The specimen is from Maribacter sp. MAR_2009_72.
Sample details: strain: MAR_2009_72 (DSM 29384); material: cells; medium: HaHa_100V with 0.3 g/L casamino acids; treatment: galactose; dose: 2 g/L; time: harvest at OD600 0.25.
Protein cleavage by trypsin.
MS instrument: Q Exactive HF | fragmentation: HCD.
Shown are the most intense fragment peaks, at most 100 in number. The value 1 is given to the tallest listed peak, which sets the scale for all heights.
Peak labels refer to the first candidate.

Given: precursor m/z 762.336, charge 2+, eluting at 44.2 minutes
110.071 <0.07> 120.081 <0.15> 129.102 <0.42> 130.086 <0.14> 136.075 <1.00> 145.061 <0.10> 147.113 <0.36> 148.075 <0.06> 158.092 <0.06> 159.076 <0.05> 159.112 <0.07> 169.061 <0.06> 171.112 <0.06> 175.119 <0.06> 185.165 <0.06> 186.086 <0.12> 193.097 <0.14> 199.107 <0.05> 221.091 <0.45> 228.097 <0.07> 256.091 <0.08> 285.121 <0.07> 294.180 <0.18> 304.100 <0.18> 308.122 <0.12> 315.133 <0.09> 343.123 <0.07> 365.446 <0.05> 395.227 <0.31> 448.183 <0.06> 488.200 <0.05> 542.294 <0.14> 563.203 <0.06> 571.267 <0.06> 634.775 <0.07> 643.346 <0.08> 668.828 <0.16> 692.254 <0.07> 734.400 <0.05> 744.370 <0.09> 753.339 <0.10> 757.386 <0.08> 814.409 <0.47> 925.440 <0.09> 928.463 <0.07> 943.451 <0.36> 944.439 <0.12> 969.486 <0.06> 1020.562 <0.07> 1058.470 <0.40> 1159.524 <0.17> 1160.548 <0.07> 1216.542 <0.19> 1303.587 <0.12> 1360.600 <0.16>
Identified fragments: 147.11 -> y1 +K; 294.18 -> y2 +F; 395.23 -> y3 +T; 542.29 -> y4 +F; 643.35 -> y5 +T; 757.39 -> y6 +N; 814.41 -> y7 +G; 943.45 -> y8 +E; 1058.47 -> y9 +D; 1159.52 -> y10 +T; 1216.54 -> y11 +G; 1303.59 -> y12 +S; 1360.60 -> y13 +G; 221.09 -> b2 +YG; 308.12 -> b3 +S; 129.10 -> y1-H2O; 130.09 -> y1-NH3; 925.44 -> y8-H2O; 571.27 -> y10-H2O(2+); 448.18 -> b5-H2O; 563.20 -> b6-H2O; 692.25 -> b7-H2O; 193.10 -> a2; 753.34 -> prec-H2O(2+); 145.06 -> internal GS; 159.08 -> internal GT; 120.08 -> immonium F; 136.08 -> immonium Y
Ranked matches:
* YGSGTDEGNTFTFK | 99%
Modified residues: none
Formula: C67H94N16O25
Share of listed intensity explained: 74%
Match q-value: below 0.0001
Order not shown by the fragments: none